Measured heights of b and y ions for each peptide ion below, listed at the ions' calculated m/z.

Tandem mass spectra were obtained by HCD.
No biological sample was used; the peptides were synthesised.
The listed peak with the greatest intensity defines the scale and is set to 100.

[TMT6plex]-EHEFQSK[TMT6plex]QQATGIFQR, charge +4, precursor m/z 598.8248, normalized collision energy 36
- 175.1190=28 = y1
- 248.6395=36 = b2++
- 282.1686=1 = y4++
- 303.1775=7 = y2
- 313.1608=100 = b3++
- 359.2128=30 = b1
- 361.2032=2 = y6++
- 386.6950=45 = b4++
- 448.9153=33 = b7+++
- 450.2459=37 = y3
- 450.7243=40 = b5++
- 491.6014=39 = b8+++
- 494.2403=10 = b6++
- 496.2717=89 = b2
- 534.2877=20 = b9+++
- 557.9667=9 = b10+++
- 563.3300=15 = y4
- 610.6564=2 = b12+++
- 620.3515=65 = y5
- 625.3143=79 = b3
- 672.8693=31 = b7++
- 678.6954=1 = y15+++
- 703.4093=28 = y10++
- 721.3992=88 = y6
- 736.8986=23 = b8++
- 746.9253=61 = y11++
- 772.3827=36 = b4
- 792.4363=68 = y7
- 800.9279=13 = b9++
- 810.9546=37 = y12++
- 836.4464=6 = b10++
- 884.4888=21 = y13++
- 900.4413=7 = b5
- 915.4810=5 = b12++
- 920.4948=26 = y8
- 949.0101=2 = y14++
- 1048.5535=16 = y9

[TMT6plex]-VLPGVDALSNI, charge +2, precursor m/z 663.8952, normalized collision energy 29
- 132.1019=1 = y1
- 246.1448=20 = y2
- 329.2386=6 = b1
- 333.1768=14 = y3
- 442.3227=47 = b2
- 596.3969=14 = b4
- 695.4653=21 = b5
- 810.4922=52 = b6
- 881.5294=100 = b7
- 885.4677=3 = y9
- 994.6135=41 = b8
- 1081.6455=25 = b9
- 1195.6884=3 = b10

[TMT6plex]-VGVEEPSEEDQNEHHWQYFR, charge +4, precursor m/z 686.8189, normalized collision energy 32
- 175.1190=11 = y1
- 322.1874=4 = y2
- 329.2386=7 = b1
- 386.2601=16 = b2
- 468.7274=4 = y6++
- 485.2507=7 = y3
- 485.3285=56 = b3
- 537.2568=4 = y7++
- 613.3093=13 = y4
- 614.3711=80 = b4
- 658.7996=4 = y9++
- 667.9540=38 = y15+++
- 722.8289=11 = y10++
- 743.4137=100 = b5
- 780.3423=22 = y11++
- 799.3886=24 = y5
- 844.8636=24 = y12++
- 909.3849=20 = y13++
- 927.4985=4 = b7
- 936.4475=24 = y6
- 952.9009=53 = y14++
- 1001.4274=47 = y15++
- 1056.5410=2 = b8
- 1073.5065=11 = y7
- 1202.5490=4 = y8
- 1316.5919=2 = y9

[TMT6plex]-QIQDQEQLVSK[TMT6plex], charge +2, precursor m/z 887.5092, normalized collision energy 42
- 358.2288=100 = b1
- 376.2757=27 = y1
- 463.3078=46 = y2
- 471.3128=34 = b2
- 562.3762=21 = y3
- 599.3714=19 = b3
- 675.4603=12 = y4
- 714.3984=44 = b4
- 803.5188=7 = y5
- 842.4570=13 = b5
- 932.5614=4 = y6
- 971.4995=16 = b6
- 1060.6200=5 = y7
- 1099.5581=17 = b7
- 1175.6470=3 = y8
- 1212.6422=5 = b8
- 1303.7056=1 = y9
- 1311.7106=2 = b9
- 1416.7896=1 = y10

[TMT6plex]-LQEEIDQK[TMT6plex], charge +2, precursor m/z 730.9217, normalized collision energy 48
- 343.2543=100 = b1
- 376.2757=36 = y1
- 471.3128=67 = b2
- 504.3343=62 = y2
- 600.3555=50 = b3
- 619.3613=16 = y3
- 729.3980=57 = b4
- 732.4453=8 = y4
- 842.4821=8 = b5
- 861.4879=5 = y5
- 957.5090=20 = b6

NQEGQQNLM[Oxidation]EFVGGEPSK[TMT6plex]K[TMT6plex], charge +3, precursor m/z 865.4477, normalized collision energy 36
- 243.1088=53 = b2
- 372.1514=20 = b3
- 376.2757=44 = y1
- 429.1729=7 = b4
- 459.3128=73 = y4++
- 523.8342=7 = y5++
- 552.3448=18 = y6++
- 557.2314=5 = b5
- 580.8556=100 = y7++
- 630.3898=50 = y8++
- 703.9240=48 = y9++
- 733.5336=6 = y2
- 768.4453=35 = y10++
- 841.9630=22 = y11++
- 898.5051=18 = y12++
- 917.6184=56 = y4
- 955.5265=9 = y13++
- 1160.7040=64 = y7
- 1259.7723=15 = y8
- 1406.8408=8 = y9

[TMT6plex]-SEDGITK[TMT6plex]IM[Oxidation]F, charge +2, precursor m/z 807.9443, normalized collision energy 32
- 313.1216=3 = y2
- 317.2022=10 = b1
- 446.2448=14 = b2
- 561.2718=100 = b3
- 595.3451=55 = b7++
- 618.2932=9 = b4
- 651.8871=81 = b8++
- 725.4048=30 = b9++
- 731.3773=18 = b5
- 783.4636=6 = y4
- 832.4250=10 = b6
- 884.5113=9 = y5
- 997.5953=2 = y6
- 1054.6168=32 = y7
- 1169.6438=7 = y8
- 1189.6829=4 = b7
- 1298.6864=4 = y9
- 1302.7670=2 = b8

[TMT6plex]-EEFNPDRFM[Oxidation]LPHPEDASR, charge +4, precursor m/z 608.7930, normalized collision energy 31
- 175.1190=9 = y1
- 333.1881=16 = y3
- 337.6588=91 = y6++
- 448.2150=16 = y4
- 454.7147=3 = y8++
- 488.2554=9 = b2
- 491.2419=6 = y12+++
- 559.2774=3 = b7++
- 561.9351=6 = y14+++
- 577.2576=16 = y5
- 586.9539=12 = b12+++
- 619.3048=6 = b13+++
- 632.8116=3 = b8++
- 635.3238=9 = b3
- 648.9722=3 = y16+++
- 674.3104=100 = y6
- 700.6613=9 = b15+++
- 706.3293=22 = b9++
- 749.3668=25 = b4
- 753.3510=3 = b17+++
- 762.8713=41 = b10++
- 811.3693=9 = y7
- 842.3990=6 = y14++
- 879.9272=38 = b12++
- 908.4221=3 = y8
- 961.4465=9 = b6

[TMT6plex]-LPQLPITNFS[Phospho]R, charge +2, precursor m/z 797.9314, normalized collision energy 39
- 175.1190=9 = y1
- 343.2543=100 = b1
- 440.3070=4 = b2
- 568.3656=18 = b3
- 681.4497=21 = b4
- 891.5865=3 = b6
- 992.6342=2 = b7

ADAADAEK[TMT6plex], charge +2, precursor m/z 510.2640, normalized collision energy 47
- 187.0713=100 = b2
- 258.1085=56 = b3
- 376.2757=59 = y1
- 505.3183=34 = y2
- 576.3555=38 = y3
- 691.3824=21 = y4
- 762.4195=6 = y5

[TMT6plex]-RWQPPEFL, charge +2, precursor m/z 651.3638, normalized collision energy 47
- 132.1019=17 = y1
- 279.1703=30 = y2
- 386.2713=96 = b1
- 399.2346=100 = b4++
- 447.7610=37 = b5++
- 505.2657=14 = y4
- 512.2823=19 = b6++
- 572.3506=95 = b2
- 602.3184=39 = y5
- 700.4092=43 = b3
- 1023.5573=10 = b6

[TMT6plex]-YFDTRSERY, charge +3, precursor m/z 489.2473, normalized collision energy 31
- 182.0812=2 = y1
- 338.1823=1 = y2
- 393.2336=4 = b1
- 406.2065=100 = y6++
- 456.7425=6 = b5++
- 537.2542=1 = y8++
- 540.3019=4 = b2
- 554.2569=6 = y4
- 564.7798=1 = b7++
- 655.3289=75 = b3

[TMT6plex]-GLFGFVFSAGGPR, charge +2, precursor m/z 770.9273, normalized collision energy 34
- 175.1190=33 = y1
- 272.1717=10 = y2
- 287.1917=61 = b1
- 329.1932=7 = y3
- 386.2146=10 = y4
- 400.2757=100 = b2
- 457.2518=10 = y5
- 544.2838=15 = y6
- 547.3442=54 = b3
- 604.3656=25 = b4
- 691.3522=25 = y7
- 751.4340=56 = b5
- 790.4206=29 = y8
- 850.5024=41 = b6
- 937.4890=12 = y9
- 994.5105=41 = y10
- 997.5709=22 = b7
- 1084.6029=15 = b8
- 1141.5789=49 = y11
- 1155.6400=10 = b9
- 1212.6615=17 = b10
- 1254.6630=14 = y12
- 1269.6830=15 = b11

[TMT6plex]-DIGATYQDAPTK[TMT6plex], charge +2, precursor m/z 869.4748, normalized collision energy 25
- 345.1971=20 = b1
- 376.2757=10 = y1
- 458.2812=20 = b2
- 574.3762=40 = y3
- 586.3398=10 = b4
- 645.4133=100 = y4
- 687.3875=10 = b5
- 1093.5364=50 = b8
- 1164.5735=10 = b9